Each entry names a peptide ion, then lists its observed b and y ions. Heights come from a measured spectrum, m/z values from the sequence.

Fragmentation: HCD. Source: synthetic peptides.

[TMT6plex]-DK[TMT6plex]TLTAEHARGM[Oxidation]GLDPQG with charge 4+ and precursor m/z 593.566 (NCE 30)
204.098 20 y2+
301.151 90 y3+
345.197 10 b1+
452.263 10 b8+++
458.797 20 b4++
509.321 10 b5++
527.975 10 b10+++
544.839 10 b6++
595.994 20 b12+++
609.361 50 b7++
615.001 40 b13+++
652.696 100 b14+++
676.356 20 y17+++
677.890 10 b8++
691.038 999 b15+++
723.389 30 b16+++

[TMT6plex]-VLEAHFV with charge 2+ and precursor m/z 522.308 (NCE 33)
265.155 160 y2+
329.239 40 b1+
390.234 999 b5++
402.214 50 y3+
442.323 40 b2+
463.768 160 b6++
571.365 230 b3+
642.402 739 b4+
779.461 110 b5+

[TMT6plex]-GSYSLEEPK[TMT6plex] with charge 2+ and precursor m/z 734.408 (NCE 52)
287.192 779 b1+
374.224 999 b2+
376.276 430 y1+
473.328 669 y2+
537.287 639 b3+
602.371 20 y3+
624.319 839 b4+
731.414 20 y4+
737.403 160 b5+
866.446 120 b6+
995.488 10 b7+

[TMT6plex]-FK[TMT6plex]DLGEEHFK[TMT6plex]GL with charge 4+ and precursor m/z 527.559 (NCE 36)
189.123 20 y2+
367.752 20 b2++
415.758 180 y5++
425.265 360 b3++
472.263 450 b8+++
480.279 100 y6++
481.807 70 b4++
510.318 170 b5++
521.285 80 b9+++
546.381 519 y3+
573.311 20 y8++
574.839 609 b6++
577.666 10 y11+++
629.853 50 y9++
639.361 999 b7++
640.371 240 b10+++
693.450 400 y4+
707.890 140 b8++
830.509 20 y5+
1277.714 10 b7+

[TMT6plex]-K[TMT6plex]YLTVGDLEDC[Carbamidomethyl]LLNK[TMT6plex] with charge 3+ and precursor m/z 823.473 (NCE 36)
294.218 30 b1++
375.749 80 b2++
376.276 220 y1+
432.291 170 b3++
482.815 300 b4++
490.319 509 y2+
532.349 160 b5++
560.860 80 b6++
587.428 60 b1+
603.403 450 y3+
618.374 999 b7++
674.916 190 b8++
716.487 170 y4+
739.437 210 b9++
750.491 40 b2+
796.950 400 b10++
876.517 170 y5+
876.966 190 b11++
933.508 70 b12++
964.623 70 b4+
990.050 20 b13++
991.544 180 y6+
1047.071 10 b14++
1063.692 50 b5+
1120.587 110 y7+
1233.671 70 y8+
1235.740 120 b7+
1348.824 30 b8+
1405.719 70 y10+
1477.867 20 b9+
1504.788 20 y11+
1592.894 40 b10+
1605.836 20 y12+

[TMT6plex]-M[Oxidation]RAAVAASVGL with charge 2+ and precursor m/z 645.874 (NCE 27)
132.102 30 y1+
189.123 150 y2+
288.192 80 y3+
375.224 40 y4+
377.206 10 b1+
387.728 30 b5++
423.247 40 b6++
446.261 20 y5+
458.765 110 b7++
502.281 390 b8++
517.298 20 y6+
533.307 10 b2+
551.816 999 b9++
580.326 639 b10++
604.344 20 b3+
774.449 30 b5+
845.486 30 b6+
916.524 40 b7+
1003.556 80 b8+
1102.624 40 b9+
1159.646 20 b10+

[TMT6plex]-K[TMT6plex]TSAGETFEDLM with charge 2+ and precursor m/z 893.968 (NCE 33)
150.058 20 y1+
263.142 30 y2+
516.808 110 b6++
567.332 170 b7++
587.428 30 b1+
640.866 100 b8++
705.387 180 b9++
762.901 999 b10++
775.508 10 b3+
819.443 100 b11++
846.545 10 b4+
1032.609 30 b6+
1133.657 30 b7+
1524.795 20 b10+

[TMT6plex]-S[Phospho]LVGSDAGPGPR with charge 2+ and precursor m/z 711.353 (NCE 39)
175.119 110 y1+
272.172 70 y2+
329.193 20 y3+
397.169 140 b1+
426.246 110 y4+
483.267 90 y5+
554.305 999 y6+
609.321 50 b3+
669.331 30 y7+
756.363 30 y8+
813.385 170 y9+
868.401 30 b6+
912.453 100 y10+
996.460 10 b8+
1025.537 90 y11+

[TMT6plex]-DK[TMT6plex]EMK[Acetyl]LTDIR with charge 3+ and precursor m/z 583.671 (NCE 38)
175.119 200 y1+
288.203 999 y2+
345.197 60 b1+
351.731 20 b2++
403.230 10 y3+
416.252 90 b3++
481.773 40 b4++
504.278 20 y4+
566.825 280 b5++
617.362 20 y5+
623.367 100 b6++
673.891 40 b7++
702.908 50 y9++
731.405 609 b8++
787.947 40 b9++
831.498 10 b3+
918.508 20 y7+
962.538 10 b4+

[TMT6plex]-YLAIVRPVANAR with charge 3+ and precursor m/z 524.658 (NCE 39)
175.119 330 y1+
246.156 40 y2+
314.182 90 y6++
360.199 30 y3+
392.233 60 y7++
393.234 150 b1+
431.236 170 y4+
441.767 30 y8++
473.308 300 b6++
498.309 40 y9++
506.318 240 b2+
530.305 100 y5+
533.828 80 y10++
571.368 80 b8++
577.355 649 b3+
590.370 140 y11++
606.887 160 b9++
627.357 999 y6+
663.908 340 b10++
690.439 529 b4+
699.427 110 b11++
789.507 120 b5+

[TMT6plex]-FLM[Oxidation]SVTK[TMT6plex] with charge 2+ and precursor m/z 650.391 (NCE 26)
376.276 420 y1+
377.239 999 b1+
477.323 579 y2+
490.323 679 b2+
576.392 230 y3+
637.358 320 b3+
663.424 559 y4+
724.390 100 b4+
810.459 310 y5+
823.459 130 b5+
923.543 280 y6+

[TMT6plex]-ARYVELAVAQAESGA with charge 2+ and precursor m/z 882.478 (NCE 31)
147.076 100 y2+
234.108 240 y3+
301.207 20 b1+
363.151 60 y4+
434.188 70 y5+
457.308 30 b2+
516.806 340 b7++
562.247 50 y6+
566.340 509 b8++
601.858 539 b9++
620.372 10 b3+
633.284 40 y7+
665.888 999 b10++
701.406 589 b11++
719.440 30 b4+
765.927 639 b12++
809.444 200 b13++
837.954 70 b14++
848.483 70 b5+
961.567 50 b6+
1032.604 120 b7+
1131.672 170 b8+
1202.709 150 b9+
1330.768 80 b10+
1401.805 40 b11+
1530.848 20 b12+